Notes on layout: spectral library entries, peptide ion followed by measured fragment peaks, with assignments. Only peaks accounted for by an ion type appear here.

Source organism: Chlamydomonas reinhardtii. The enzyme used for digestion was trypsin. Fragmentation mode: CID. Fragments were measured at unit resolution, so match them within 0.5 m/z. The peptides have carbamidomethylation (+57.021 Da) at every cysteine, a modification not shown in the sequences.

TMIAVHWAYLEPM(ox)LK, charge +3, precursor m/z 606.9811
205.3 7 a2
233.3 11 b2
346.4 4 b3
504.5 31 y4
505.5 8 y4 isotope
537.5 11 b9 2+
594.2 12 b10 2+
633.5 18 y5
634.5 5 y5 isotope
652.7 6 y10 2+
658.7 20 b11 2+
702.2 11 y11 2+
737.5 23 y12 2+
746.5 18 y6
747.5 6 y6 isotope
794.0 100 y13 2+
859.7 4 y14 2+
909.5 11 y7
910.5 14 b8
911.4 6 b8 isotope
1073.6 8 b9
1074.5 4 b9 isotope
How sure: firm, 99%